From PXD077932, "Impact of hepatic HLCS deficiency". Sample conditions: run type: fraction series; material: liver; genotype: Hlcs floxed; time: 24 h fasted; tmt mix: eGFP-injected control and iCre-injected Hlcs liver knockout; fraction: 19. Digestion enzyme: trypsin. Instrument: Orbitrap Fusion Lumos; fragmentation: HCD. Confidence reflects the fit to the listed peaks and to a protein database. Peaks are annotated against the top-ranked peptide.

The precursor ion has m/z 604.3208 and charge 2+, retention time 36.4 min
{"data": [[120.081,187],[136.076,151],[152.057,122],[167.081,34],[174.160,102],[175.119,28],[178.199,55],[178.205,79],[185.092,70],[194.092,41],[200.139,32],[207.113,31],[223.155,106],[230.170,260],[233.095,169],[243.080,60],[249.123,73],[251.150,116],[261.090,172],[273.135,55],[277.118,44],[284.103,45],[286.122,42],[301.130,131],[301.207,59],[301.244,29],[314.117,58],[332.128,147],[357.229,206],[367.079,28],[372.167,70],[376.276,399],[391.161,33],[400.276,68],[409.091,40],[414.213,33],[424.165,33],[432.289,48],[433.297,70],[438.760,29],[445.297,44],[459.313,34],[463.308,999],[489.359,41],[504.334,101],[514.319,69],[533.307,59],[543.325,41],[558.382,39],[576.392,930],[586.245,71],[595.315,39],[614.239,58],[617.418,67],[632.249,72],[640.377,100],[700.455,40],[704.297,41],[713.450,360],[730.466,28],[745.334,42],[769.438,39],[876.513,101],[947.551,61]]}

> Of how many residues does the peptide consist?
The peptide is 8 residues long.

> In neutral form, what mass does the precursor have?
That works out to 1206.627 Da: (m/z − 1.00728) × 2.

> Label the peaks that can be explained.
- 136.076: Imm-Y
- 223.155: internal HL-CO
- 230.170: whole tag
- 233.095: a2
- 243.080: b2-H2O
- 251.150: internal HL
- 261.090: b2
- 273.135: internal YH-CO
- 301.130: internal YH
- 314.117: b3-H2O
- 332.128: b3
- 357.229: y4^2
- 372.167: internal AYH
- 376.276: y1
- 414.213: internal YHL
- 438.760: y5^2
- 445.297: y2-H2O
- 463.308: y2
- 558.382: y3-H2O
- 576.392: y3
- 595.315: prec-H2O^2
- 614.239: b5-H2O
- 632.249: b5
- 713.450: y4
- 745.334: b6
- 876.513: y5
- 947.551: y6

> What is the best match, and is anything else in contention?
EMAYHLSK[TMT6plex]
Confidence: almost certain, 99%